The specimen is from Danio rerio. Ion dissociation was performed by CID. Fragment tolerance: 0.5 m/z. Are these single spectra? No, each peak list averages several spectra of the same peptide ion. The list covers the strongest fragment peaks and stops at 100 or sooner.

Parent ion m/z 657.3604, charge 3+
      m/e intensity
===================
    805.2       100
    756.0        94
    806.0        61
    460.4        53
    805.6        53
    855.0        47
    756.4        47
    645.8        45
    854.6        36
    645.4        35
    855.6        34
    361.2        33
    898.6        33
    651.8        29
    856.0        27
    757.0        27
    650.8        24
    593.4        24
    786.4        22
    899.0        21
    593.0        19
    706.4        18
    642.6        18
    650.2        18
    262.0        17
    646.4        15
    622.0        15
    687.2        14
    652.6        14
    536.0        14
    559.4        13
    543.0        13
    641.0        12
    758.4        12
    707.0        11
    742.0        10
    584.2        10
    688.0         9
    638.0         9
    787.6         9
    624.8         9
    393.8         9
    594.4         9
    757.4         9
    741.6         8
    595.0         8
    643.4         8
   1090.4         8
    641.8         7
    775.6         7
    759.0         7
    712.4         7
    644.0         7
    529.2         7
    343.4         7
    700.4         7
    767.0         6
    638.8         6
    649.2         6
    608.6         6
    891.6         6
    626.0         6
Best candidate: LGESTNAAQQAIVQVVVSR
Confidence: 90%
Mods: none | Elemental formula: C83H144N26O29 | Calculated monoisotopic mass: 1969.0593 Da | Explained intensity: 41% | Cleavages seen: 9 of 18 | Order not fixed by the main ion series: L1-T5, N6-A7, A8-I12
Peak assignments:
ion	m/z
y_2	262.0
y_3	361.2
y_4	460.4
y_5	559.4
y_6	687.2
y_7	786.4
y_7 2+	393.8
y_12 2+	649.2
y_14 2+	742.0
b_12 2+	593.0
b_13 2+	642.6
b_14 2+	706.4
b_15 2+	756.0
b_16 2+	805.2
b_17 2+	855.0
b_18 2+	898.6
y_17-H2O 2+	891.6
y_7 iso1	787.6